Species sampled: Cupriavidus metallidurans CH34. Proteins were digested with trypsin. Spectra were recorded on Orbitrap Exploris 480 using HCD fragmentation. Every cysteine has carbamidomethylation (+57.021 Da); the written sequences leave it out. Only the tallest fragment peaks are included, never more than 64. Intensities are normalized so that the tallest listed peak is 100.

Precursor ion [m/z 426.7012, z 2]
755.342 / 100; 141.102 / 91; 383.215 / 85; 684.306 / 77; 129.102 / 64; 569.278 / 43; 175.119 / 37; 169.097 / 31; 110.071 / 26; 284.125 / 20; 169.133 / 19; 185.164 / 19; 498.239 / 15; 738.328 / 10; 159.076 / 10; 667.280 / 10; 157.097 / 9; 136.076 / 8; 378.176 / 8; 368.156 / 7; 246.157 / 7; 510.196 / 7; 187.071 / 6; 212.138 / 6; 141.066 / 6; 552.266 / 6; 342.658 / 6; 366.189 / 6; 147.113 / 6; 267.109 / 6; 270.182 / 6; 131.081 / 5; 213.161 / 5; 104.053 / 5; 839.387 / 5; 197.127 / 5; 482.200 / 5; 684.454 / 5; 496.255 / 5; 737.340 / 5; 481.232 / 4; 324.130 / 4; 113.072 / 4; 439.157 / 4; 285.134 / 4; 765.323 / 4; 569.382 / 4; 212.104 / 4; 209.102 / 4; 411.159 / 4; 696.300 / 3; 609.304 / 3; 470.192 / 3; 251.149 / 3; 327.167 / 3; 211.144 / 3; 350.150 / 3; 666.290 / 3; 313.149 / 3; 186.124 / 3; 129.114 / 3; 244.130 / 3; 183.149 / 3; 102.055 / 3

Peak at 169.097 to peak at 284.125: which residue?
Here the gap is 115.028, a match for aspartate (D) with its residue mass of 115.027.

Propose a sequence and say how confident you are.
PADADHAR
Assignment confidence: very strong, 99%
Other contenders: none

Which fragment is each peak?
175.119 -> y1; 246.157 -> y2; 383.215 -> y3; 498.239 -> y4; 569.278 -> y5; 684.306 -> y6; 342.658 -> y6^2; 755.342 -> y7; 378.176 -> y7^2; 169.097 -> b2; 284.125 -> b3; 470.192 -> b5; 366.189 -> y3-NH3; 666.290 -> y6-H2O; 667.280 -> y6-NH3; 737.340 -> y7-H2O; 738.328 -> y7-NH3; 141.102 -> a2; 159.076 -> internal AD-CO; 187.071 -> internal AD; 209.102 -> internal HA; 324.130 -> internal ADH; 439.157 -> internal DADH; 110.071 -> immonium H; 129.114 -> immonium R

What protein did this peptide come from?
Hydroxypyruvate isomerase (hyi1, Q1LMA8), residues 110 to 117.

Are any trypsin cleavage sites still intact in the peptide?
None present.

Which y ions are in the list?
y1, y2, y3, y4, y5, y6 and y7.